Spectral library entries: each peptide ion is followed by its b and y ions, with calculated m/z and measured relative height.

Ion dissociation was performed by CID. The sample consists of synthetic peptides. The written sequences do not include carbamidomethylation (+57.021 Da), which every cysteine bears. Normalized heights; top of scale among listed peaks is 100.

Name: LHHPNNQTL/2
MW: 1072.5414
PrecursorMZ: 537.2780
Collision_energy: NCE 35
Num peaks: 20
233.150 10 y2
243.135 2 b4(2+)
251.150 18 b2
300.156 1 b5(2+)
357.178 2 b6(2+)
361.208 3 y3
388.209 27 b3
421.207 22 b7(2+)
471.731 100 b8(2+)
475.251 4 y4
480.736 14 y8(2+)
485.262 1 b4
589.294 1 y5
599.305 6 b5
686.347 29 y6
713.348 5 b6
823.406 12 y7
841.406 20 b7
942.454 1 b8
960.465 1 y8

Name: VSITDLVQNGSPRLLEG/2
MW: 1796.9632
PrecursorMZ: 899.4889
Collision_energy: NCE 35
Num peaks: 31
318.166 1 y3
401.239 1 b4
431.250 1 y4
516.266 4 b5
587.351 2 y5
629.350 5 b6
684.367 100 b13(2+)
684.404 100 y6
699.373 1 y13(2+)
728.419 10 b7
740.910 18 b14(2+)
749.897 3 y14(2+)
771.436 17 y7
797.452 34 b15(2+)
828.457 31 y8
849.955 6 y16(2+)
856.477 12 b8
861.973 63 b16(2+)
942.500 18 y9
970.520 6 b9
1027.542 7 b10
1070.559 27 y10
1114.574 26 b11
1169.627 11 y11
1211.627 4 b12
1282.711 6 y12
1367.728 5 b13
1397.738 3 y13
1480.812 3 b14
1498.786 1 y14
1593.896 1 b15

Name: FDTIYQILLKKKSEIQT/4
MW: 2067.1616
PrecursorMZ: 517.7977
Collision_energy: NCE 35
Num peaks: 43
248.124 1 y2
263.103 22 b2
278.496 1 y7(3+)
321.194 2 y8(3+)
353.193 1 y6(2+)
358.889 1 y9(3+)
361.208 1 y3
364.150 6 b3
417.240 1 y7(2+)
434.278 2 y11(3+)
455.271 2 b11(3+)
477.234 10 b4
481.287 5 y8(2+)
490.251 6 y4
497.969 37 b12(3+)
531.319 10 y13(3+)
537.830 3 y9(2+)
569.013 7 y14(3+)
569.994 5 b14(3+)
577.283 2 y5
594.372 5 y10(2+)
602.696 95 y15(3+)
607.689 7 b15(3+)
618.355 1 b10(2+)
640.298 4 b5
641.038 18 y16(3+)
650.914 100 y11(2+)
682.403 1 b11(2+)
705.378 1 y6
714.943 4 y12(2+)
746.450 1 b12(2+)
768.356 7 b6
796.475 5 y13(2+)
833.473 1 y7
853.017 1 y14(2+)
854.488 1 b14(2+)
881.440 2 b7
903.540 2 y15(2+)
911.030 1 b15(2+)
961.568 1 y8
994.524 1 b8
1074.652 1 y9
1107.609 1 b9

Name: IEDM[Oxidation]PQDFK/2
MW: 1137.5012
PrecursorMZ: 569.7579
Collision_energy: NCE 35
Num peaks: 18
243.134 23 b2
269.137 1 y4(2+)
294.181 31 y2
317.663 1 y5(2+)
358.161 10 b3
391.181 1 y6(2+)
409.208 10 y3
448.695 6 y7(2+)
505.196 23 b4
513.216 5 y8(2+)
602.249 1 b5
634.320 55 y5
730.308 7 b6
781.355 18 y6
845.335 42 b7
896.382 100 y7
992.403 6 b8
1025.424 13 y8

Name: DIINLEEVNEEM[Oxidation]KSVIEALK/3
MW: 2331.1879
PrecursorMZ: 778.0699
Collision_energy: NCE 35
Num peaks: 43
229.118 2 b2
260.197 2 y2
287.184 1 y5(2+)
331.234 3 y3
342.202 5 b3
380.234 1 y7(2+)
444.282 2 y8(2+)
456.245 4 b4
460.277 4 y4
517.799 2 y9(2+)
569.329 10 b5
573.361 45 y5
582.321 3 y10(2+)
646.842 6 y11(2+)
672.429 10 y6
698.372 6 b6
703.863 19 y12(2+)
753.398 17 y13(2+)
759.461 30 y7
787.374 2 b13(2+)
817.919 16 y14(2+)
827.415 4 b7
830.890 8 b14(2+)
880.425 9 b15(2+)
882.440 54 y15(2+)
887.556 1 y8
926.483 6 b8
936.967 8 b16(2+)
938.982 36 y16(2+)
996.004 72 y17(2+)
1001.488 4 b17(2+)
1034.591 3 y9
1037.006 6 b18(2+)
1040.526 3 b9
1052.546 100 y18(2+)
1093.548 14 b19(2+)
1163.634 1 y10
1169.568 1 b10
1292.677 1 y11
1298.611 1 b11
1406.720 1 y12
1445.646 1 b12
1660.773 1 b14

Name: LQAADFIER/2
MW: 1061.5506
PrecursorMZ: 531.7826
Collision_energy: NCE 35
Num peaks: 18
175.119 1 y1
242.150 30 b2
304.162 3 y2
313.187 11 b3
375.693 1 y6(2+)
384.224 3 b4
411.211 1 y7(2+)
417.246 3 y3
475.241 7 y8(2+)
499.251 3 b5
564.314 6 y4
646.320 1 b6
679.341 11 y5
750.378 21 y6
759.404 1 b7
821.415 100 y7
888.446 1 b8
949.474 1 y8

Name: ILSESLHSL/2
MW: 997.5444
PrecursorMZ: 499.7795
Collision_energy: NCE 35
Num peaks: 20
219.134 2 y2
227.175 29 b2
235.142 1 y4(2+)
314.207 3 b3
343.179 1 y6(2+)
356.193 4 y3
386.695 2 y7(2+)
390.716 1 b7(2+)
434.232 5 b8(2+)
443.237 5 y8(2+)
443.250 5 b4
469.277 3 y4
530.282 1 b5
556.309 7 y5
643.366 1 b6
685.352 5 y6
772.384 100 y7
780.425 2 b7
867.457 1 b8
885.468 5 y8

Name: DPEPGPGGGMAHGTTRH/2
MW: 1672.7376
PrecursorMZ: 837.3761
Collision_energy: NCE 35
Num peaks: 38
312.178 1 y2
342.130 1 b3
413.226 1 y3
439.182 1 b4
496.204 1 b5
512.741 1 y10(2+)
514.273 1 y4
541.251 1 y11(2+)
552.232 1 b12(2+)
571.295 2 y5
580.743 1 b13(2+)
589.778 3 y12(2+)
593.257 1 b6
618.289 1 y13(2+)
650.278 1 b7
666.815 47 y14(2+)
681.791 1 b15(2+)
707.299 1 b8
708.354 1 y6
731.336 4 y15(2+)
759.841 2 b16(2+)
764.321 1 b9
779.863 100 y16(2+)
895.361 1 b10
910.431 1 y8
966.399 1 b11
967.453 1 y9
1024.474 1 y10
1081.496 1 y11
1103.458 1 b12
1160.479 1 b13
1178.548 1 y12
1235.570 1 y13
1261.527 1 b14
1332.623 1 y14
1362.574 1 b15
1461.665 1 y15
1518.675 1 b16